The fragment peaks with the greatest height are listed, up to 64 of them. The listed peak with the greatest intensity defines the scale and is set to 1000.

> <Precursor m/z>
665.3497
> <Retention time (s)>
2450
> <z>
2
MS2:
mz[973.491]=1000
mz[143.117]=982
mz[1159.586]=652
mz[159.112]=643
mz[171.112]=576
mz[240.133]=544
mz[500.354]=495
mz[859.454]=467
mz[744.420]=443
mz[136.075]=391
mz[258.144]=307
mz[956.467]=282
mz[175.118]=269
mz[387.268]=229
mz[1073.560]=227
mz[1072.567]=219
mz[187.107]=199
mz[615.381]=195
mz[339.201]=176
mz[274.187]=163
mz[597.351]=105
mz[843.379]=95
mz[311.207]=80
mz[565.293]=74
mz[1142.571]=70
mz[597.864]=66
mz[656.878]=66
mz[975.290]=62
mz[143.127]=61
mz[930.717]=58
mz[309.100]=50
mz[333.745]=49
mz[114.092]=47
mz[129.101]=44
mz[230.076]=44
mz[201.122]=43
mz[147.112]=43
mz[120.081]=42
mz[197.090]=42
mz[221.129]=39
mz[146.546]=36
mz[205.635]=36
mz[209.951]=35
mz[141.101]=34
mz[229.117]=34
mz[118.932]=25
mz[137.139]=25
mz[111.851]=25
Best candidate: AVSVNDEDLLVR (99%)
Monoisotopic mass: 1328.6936 Da; Mass error: -6.6 ppm; Backbone bonds with an ion: 10 of 11; Source protein: Fibronectin type 3 and ankyrin repeat domains protein 1 (FANK1, Q8TC84); Location: 117-128
Peak labels:
- a2, 143.117
- int(VS-CO), 159.112
- b2, 171.112
- y1, 175.118
- int(VS), 187.107
- int(DL-CO), 201.122
- int(DL), 229.117
- int(ND), 230.076
- b3-H2O, 240.133
- b3, 258.144
- y2, 274.187
- b4-H2O, 339.201
- y3, 387.268
- y4, 500.354
- y5, 615.381
- y6, 744.420
- y7, 859.454
- y8-NH3, 956.467
- y8, 973.491
- y9, 1072.567
- y9 iso1, 1073.560
- y10-NH3, 1142.571
- y10, 1159.586

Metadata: Material from Homo sapiens was analysed. enzyme=trypsin. Dissociation method: HCD.